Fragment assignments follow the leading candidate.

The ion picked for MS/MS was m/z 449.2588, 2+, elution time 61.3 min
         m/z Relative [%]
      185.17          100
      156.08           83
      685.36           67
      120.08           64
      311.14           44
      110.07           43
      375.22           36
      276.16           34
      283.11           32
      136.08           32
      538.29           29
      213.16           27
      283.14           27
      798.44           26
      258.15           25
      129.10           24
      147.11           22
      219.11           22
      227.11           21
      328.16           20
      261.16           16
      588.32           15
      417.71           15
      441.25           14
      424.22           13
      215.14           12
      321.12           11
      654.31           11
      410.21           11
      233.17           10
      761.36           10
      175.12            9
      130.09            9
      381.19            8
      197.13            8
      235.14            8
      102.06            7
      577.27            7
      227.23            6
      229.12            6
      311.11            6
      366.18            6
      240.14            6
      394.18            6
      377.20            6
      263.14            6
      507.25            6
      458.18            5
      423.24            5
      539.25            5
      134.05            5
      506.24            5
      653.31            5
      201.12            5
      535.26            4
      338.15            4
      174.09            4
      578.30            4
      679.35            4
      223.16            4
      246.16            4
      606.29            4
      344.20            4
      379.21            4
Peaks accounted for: 102.06: Imm-E | 120.08: Imm-F | 129.10: y_1-H2O | 130.09: y_1-NH3 | 136.08: Imm-Y | 147.11: y_1 | 185.17: a_2 | 201.12: VE-CO internal | 213.16: b_2 | 229.12: VE internal | 233.17: LF-CO internal | 235.14: YV-CO internal | 258.15: y_2-H2O | 261.16: LF internal | 263.14: YV internal | 276.16: y_2 | 283.14: FY-CO internal | 311.14: FY internal | 375.22: y_3 | 410.21: FYV internal | 424.22: LFY internal | 538.29: y_4 | 539.25: FYVE internal | 685.36: y_5 | 798.44: y_6
Top hit: VLFYVEK (99%)
Modifications: none
Calculated mass: 896.5008 Da
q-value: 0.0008
From protein: Rapunzel 2 (rpz2, B9VEN1)
Precursor neutral mass: 896.503 Da

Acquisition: Sample origin: Danio rerio. The digest was prepared with trypsin. Fragmentation = HCD.